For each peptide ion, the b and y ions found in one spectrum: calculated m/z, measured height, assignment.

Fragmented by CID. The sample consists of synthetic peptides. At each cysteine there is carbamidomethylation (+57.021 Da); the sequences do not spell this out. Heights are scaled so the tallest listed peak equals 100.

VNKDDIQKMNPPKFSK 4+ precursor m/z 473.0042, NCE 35
(147.113, 1) y1
(191.110, 1) y3++
(202.792, 1) y5+++
(214.119, 6) b2
(229.124, 2) b4++
(234.145, 2) y2
(235.143, 1) y6+++
(255.158, 1) y4++
(273.157, 1) y7+++
(286.637, 1) b5++
(303.684, 1) y5++
(316.837, 1) y8+++
(342.214, 3) b3
(343.179, 8) b6++
(352.211, 10) y6++
(358.187, 3) b9+++
(359.536, 5) y9+++
(381.213, 5) y3
(402.222, 3) y10+++
(407.209, 3) b7++
(409.232, 5) y7++
(428.552, 10) b11+++
(457.241, 12) b4
(474.752, 1) y8++
(478.259, 8) y12+++
(503.601, 2) b13+++
(509.308, 2) y4
(516.601, 26) y13+++
(536.776, 4) b9++
(538.800, 43) y9++
(559.299, 45) y14+++
(572.267, 36) b5
(581.635, 6) b15+++
(593.798, 33) b10++
(597.314, 100) y15+++
(602.829, 16) y10++
(606.361, 8) y5
(642.324, 3) b11++
(659.371, 5) y11++
(685.352, 8) b6
(690.851, 1) b12++
(703.414, 15) y6
(716.884, 4) y12++
(754.898, 2) b13++
(774.398, 23) y13++
(813.410, 3) b7
(817.457, 4) y7
(828.432, 1) b14++
(838.445, 1) y14++
(941.505, 1) b8
(948.497, 3) y8
(1072.546, 1) b9
(1076.592, 1) y9
(1186.589, 1) b10

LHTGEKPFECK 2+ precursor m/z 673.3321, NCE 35
(251.150, 54) b2
(307.143, 22) y2
(352.198, 6) b3
(382.208, 1) b7++
(409.219, 5) b4
(436.186, 3) y3
(469.226, 1) y7++
(520.264, 7) b9++
(538.262, 11) b5
(548.261, 17) y9++
(583.254, 1) y4
(616.790, 31) y10++
(666.357, 23) b6
(680.307, 16) y5
(763.410, 2) b7
(808.402, 15) y6
(910.478, 5) b8
(937.445, 7) y7
(994.466, 36) y8
(1039.521, 36) b9
(1095.514, 100) y9
(1199.551, 14) b10

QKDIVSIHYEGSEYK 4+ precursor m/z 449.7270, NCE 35
(129.084, 1) b2++
(147.113, 1) y1
(220.113, 1) y3++
(243.140, 1) b4++
(257.161, 1) b2
(263.629, 1) y4++
(292.674, 12) b5++
(310.176, 7) y2
(336.190, 1) b6++
(338.151, 1) y8+++
(362.198, 1) b9+++
(372.188, 1) b3
(392.732, 1) b7++
(405.212, 7) b10+++
(424.219, 1) b11+++
(437.879, 3) y11+++
(438.193, 6) y7++
(439.219, 1) y3
(453.230, 1) b12+++
(461.261, 1) b8++
(485.272, 3) b4
(496.244, 2) b13+++
(506.722, 3) y8++
(513.916, 1) y13+++
(526.251, 1) y4
(556.614, 1) y14+++
(563.264, 4) y9++
(583.272, 1) y5
(584.340, 1) b5
(606.780, 100) y10++
(607.314, 100) b10++
(635.825, 1) b11++
(656.314, 5) y11++
(671.372, 1) b6
(679.341, 2) b12++
(712.315, 1) y6
(743.862, 1) b13++
(770.370, 1) y13++
(784.456, 1) b7
(875.378, 1) y7
(1012.437, 1) y8
(1084.579, 1) b9

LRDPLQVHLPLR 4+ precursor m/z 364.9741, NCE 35
(144.605, 1) y2++
(175.119, 1) y1
(193.113, 6) b3++
(193.132, 6) y3++
(212.471, 1) y5+++
(241.640, 2) b4++
(245.494, 1) y6+++
(249.674, 1) y4++
(270.192, 1) b2
(288.180, 5) y7+++
(288.203, 5) y2
(298.182, 11) b5++
(318.203, 5) y5++
(320.519, 1) b8+++
(358.214, 1) b9+++
(358.226, 1) y9+++
(362.211, 1) b6++
(385.219, 11) b3
(385.256, 11) y3
(390.565, 1) b10+++
(411.745, 1) b7++
(428.259, 1) b11+++
(431.767, 100) y7++
(448.602, 2) y11+++
(480.275, 3) b8++
(482.272, 16) b4
(488.309, 1) y8++
(498.340, 4) y4
(536.817, 6) b9++
(536.835, 6) y9++
(594.348, 1) y10++
(595.356, 3) b5
(635.399, 1) y5
(641.885, 1) b11++
(672.399, 1) y11++
(723.415, 1) b6
(734.467, 1) y6
(822.483, 1) b7
(862.526, 1) y7
(975.610, 1) y8

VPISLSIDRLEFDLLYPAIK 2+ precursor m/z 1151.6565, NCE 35
(331.234, 1) y3
(397.245, 1) b4
(428.287, 72) y4
(510.329, 1) b5
(547.832, 1) b10++
(591.350, 23) y5
(597.361, 2) b6
(612.353, 4) b11++
(661.374, 4) y11++
(685.888, 3) b12++
(704.434, 7) y6
(710.445, 1) b7
(739.424, 6) y12++
(743.401, 13) b13++
(799.943, 8) b14++
(817.518, 48) y7
(825.472, 16) b8
(853.480, 1) y14++
(856.485, 5) b15++
(932.545, 7) y8
(938.017, 6) b16++
(953.538, 3) y16++
(981.573, 7) b9
(986.543, 2) b17++
(997.054, 7) y17++
(1022.062, 3) b18++
(1078.604, 3) b19++
(1079.614, 22) y9
(1094.657, 8) b10
(1102.122, 11) y19++
(1208.656, 4) y10
(1223.699, 28) b11
(1321.740, 4) y11
(1370.768, 11) b12
(1477.841, 30) y12
(1485.795, 75) b13
(1592.868, 3) y13
(1598.879, 17) b14
(1705.952, 2) y14
(1711.963, 48) b15
(1792.984, 4) y15
(1875.026, 100) b16
(1906.068, 1) y16
(1972.079, 1) b17
(1993.100, 1) y17

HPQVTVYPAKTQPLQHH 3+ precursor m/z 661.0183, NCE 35
(211.101, 1) y3++
(235.119, 34) b2
(282.150, 1) b5++
(293.136, 7) y2
(316.169, 2) y5++
(363.178, 2) b3
(380.198, 1) y6++
(413.216, 4) b7++
(430.722, 13) y7++
(461.743, 5) b8++
(462.246, 5) b4
(494.770, 10) y8++
(497.261, 2) b9++
(530.288, 2) y9++
(534.278, 5) y4
(561.309, 2) b10++
(563.294, 6) b5
(578.815, 40) y10++
(611.833, 11) b11++
(631.331, 98) y5
(675.862, 9) b12++
(709.881, 5) y12++
(724.388, 2) b13++
(759.390, 4) y6
(760.404, 25) y13++
(780.930, 5) b14++
(809.939, 54) y14++
(825.425, 39) b7
(844.960, 29) b15++
(860.437, 46) y7
(873.968, 98) y15++
(913.489, 100) b16++
(922.478, 74) b8
(922.494, 74) y16++
(988.532, 7) y8
(993.515, 21) b9
(1059.569, 3) y9
(1121.610, 6) b10
(1156.622, 8) y10
(1222.658, 1) b11
(1319.686, 2) y11
(1350.716, 1) b12
(1418.754, 1) y12
(1519.802, 1) y13
(1560.853, 1) b14
(1618.870, 1) y14
(1688.912, 1) b15

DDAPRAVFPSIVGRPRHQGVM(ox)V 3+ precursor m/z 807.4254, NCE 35
(231.061, 1) b2
(265.122, 1) y2
(302.098, 1) b3
(363.182, 1) b7++
(364.190, 1) y3
(399.151, 1) b4
(421.212, 1) y4
(470.245, 1) y8++
(485.243, 4) b9++
(548.296, 1) y9++
(549.270, 3) y5
(555.252, 9) b5
(576.806, 5) y10++
(585.301, 4) b11++
(626.289, 15) b6
(626.341, 15) y11++
(634.835, 3) b12++
(663.346, 3) b13++
(682.883, 3) y12++
(686.329, 36) y6
(725.358, 100) b7
(726.399, 12) y13++
(741.397, 55) b14++
(774.925, 63) y14++
(789.923, 18) b15++
(842.430, 1) y7
(848.459, 25) y15++
(867.974, 18) b16++
(872.426, 7) b8
(897.993, 13) y16++
(933.512, 23) y17++
(936.503, 6) b17++
(939.483, 14) y8
(969.479, 3) b9
(1000.532, 1) b18++
(1011.563, 1) y18++
(1056.511, 9) b10
(1078.577, 1) b20++
(1152.605, 2) y10
(1169.595, 3) b11
(1251.674, 1) y11
(1268.663, 1) b12
(1325.685, 2) b13

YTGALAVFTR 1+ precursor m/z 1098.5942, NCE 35
(393.177, 15) b4
(423.235, 61) y3
(506.261, 21) b5
(522.303, 50) y4
(577.298, 100) b6
(593.341, 50) y5
(676.366, 79) b7
(706.425, 67) y6
(777.462, 44) y7
(823.435, 28) b8
(834.483, 96) y8
(924.483, 15) b9
(935.531, 35) y9

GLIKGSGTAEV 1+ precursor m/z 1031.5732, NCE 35
(412.292, 5) b4
(419.214, 1) y4
(469.313, 16) b5
(476.235, 2) y5
(556.345, 17) b6
(563.267, 1) y6
(613.367, 19) b7
(620.289, 14) y7
(714.414, 16) b8
(748.384, 69) y8
(785.452, 40) b9
(861.468, 27) y9
(914.494, 100) b10
(974.552, 1) y10

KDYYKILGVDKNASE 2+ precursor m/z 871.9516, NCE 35
(244.129, 1) b2
(306.130, 1) y3
(407.193, 9) b3
(410.196, 1) y8++
(420.173, 2) y4
(491.274, 1) b8++
(523.280, 1) y10++
(540.808, 2) b9++
(548.267, 40) y5
(570.256, 15) b4
(587.327, 3) y11++
(598.322, 3) b10++
(662.369, 6) b11++
(663.294, 51) y6
(698.351, 47) b5
(719.390, 19) b12++
(750.391, 43) y13++
(754.909, 100) b13++
(762.363, 12) y7
(798.425, 97) b14++
(807.904, 52) y14++
(811.435, 40) b6
(819.384, 79) y8
(924.519, 62) b7
(932.468, 57) y9
(981.540, 11) b8
(1045.552, 38) y10
(1080.609, 63) b9
(1173.647, 20) y11
(1195.636, 53) b10
(1323.731, 15) b11
(1336.711, 9) y12
(1437.774, 1) b12
(1499.774, 14) y13
(1508.811, 1) b13
(1595.843, 1) b14
(1614.801, 3) y14

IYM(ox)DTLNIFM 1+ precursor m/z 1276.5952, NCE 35
(410.211, 2) y3
(424.190, 3) b3
(524.254, 1) y4
(539.217, 3) b4
(637.338, 1) y5
(640.265, 5) b5
(738.385, 2) y6
(753.349, 11) b6
(853.412, 1) y7
(867.392, 14) b7
(980.476, 100) b8
(1000.448, 5) y8
(1127.544, 44) b9
(1163.511, 1) y9

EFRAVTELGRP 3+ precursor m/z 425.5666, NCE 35
(165.100, 1) y3++
(217.113, 1) b3++
(221.642, 12) y4++
(272.172, 2) y2
(277.118, 3) b2
(286.164, 6) y5++
(302.166, 2) b5++
(329.193, 100) y3
(336.687, 22) y6++
(352.690, 4) b6++
(386.222, 2) y7++
(417.211, 8) b7++
(433.219, 1) b3
(442.277, 41) y4
(473.753, 16) b8++
(499.791, 2) y9++
(502.264, 1) b9++
(504.257, 1) b4
(571.320, 29) y5
(573.325, 1) y10++
(580.315, 6) b10++
(603.325, 3) b5
(672.367, 6) y6
(704.373, 2) b6
(771.436, 1) y7
(833.415, 3) b7
(998.574, 1) y9